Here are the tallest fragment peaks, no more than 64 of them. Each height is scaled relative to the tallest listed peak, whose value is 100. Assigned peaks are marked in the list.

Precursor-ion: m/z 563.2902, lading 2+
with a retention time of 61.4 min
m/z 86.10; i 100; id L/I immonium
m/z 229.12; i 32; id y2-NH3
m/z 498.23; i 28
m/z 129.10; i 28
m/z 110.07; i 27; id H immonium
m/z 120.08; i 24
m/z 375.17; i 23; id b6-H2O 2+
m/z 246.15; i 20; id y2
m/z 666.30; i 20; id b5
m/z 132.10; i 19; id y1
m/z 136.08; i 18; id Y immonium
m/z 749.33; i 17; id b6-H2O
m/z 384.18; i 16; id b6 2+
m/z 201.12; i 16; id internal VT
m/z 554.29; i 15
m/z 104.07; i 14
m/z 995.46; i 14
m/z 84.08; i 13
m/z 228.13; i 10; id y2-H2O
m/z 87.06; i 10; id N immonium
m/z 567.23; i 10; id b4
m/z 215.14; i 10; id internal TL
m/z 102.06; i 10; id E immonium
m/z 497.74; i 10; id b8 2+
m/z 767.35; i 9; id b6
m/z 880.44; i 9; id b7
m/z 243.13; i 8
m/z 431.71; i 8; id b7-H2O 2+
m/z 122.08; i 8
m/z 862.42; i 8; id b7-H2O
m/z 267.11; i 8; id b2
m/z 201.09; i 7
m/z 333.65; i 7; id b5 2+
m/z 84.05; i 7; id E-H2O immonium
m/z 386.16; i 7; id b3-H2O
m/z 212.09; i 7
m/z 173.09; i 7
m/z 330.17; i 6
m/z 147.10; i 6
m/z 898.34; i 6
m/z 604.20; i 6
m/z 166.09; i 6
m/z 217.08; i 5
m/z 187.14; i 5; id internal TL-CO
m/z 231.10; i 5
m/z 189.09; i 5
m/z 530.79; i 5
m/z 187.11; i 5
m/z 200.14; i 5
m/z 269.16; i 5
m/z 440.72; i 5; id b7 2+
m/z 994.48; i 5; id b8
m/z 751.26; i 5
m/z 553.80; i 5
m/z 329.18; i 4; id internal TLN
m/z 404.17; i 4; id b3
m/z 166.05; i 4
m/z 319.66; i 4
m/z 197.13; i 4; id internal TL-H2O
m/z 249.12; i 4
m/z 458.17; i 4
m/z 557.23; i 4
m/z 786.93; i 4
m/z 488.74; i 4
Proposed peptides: {"HEHYVTLNL": "confident, 99%"}
Modifications: none
Elemental formula: C51H76N14O15
Precursor mass error: +3.9 ppm
Intensity explained: 63%
Bonds covered: 7 of 8
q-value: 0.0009
Measured neutral mass: 1124.566 Da
Order not fixed by the main ion series: H1-E2

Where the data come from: The sample comes from Homo sapiens. Recorded for this sample: strain: HMy2.C1R transfected with HLA-B*40:02; material: B lymphoblastoid cells; extract: HLA class I-bound peptides (W6/32 immunoaffinity, acid elution). The peptides were analyzed without enzymatic digestion. Acquisition details: instrument Q Exactive, fragmentation HCD.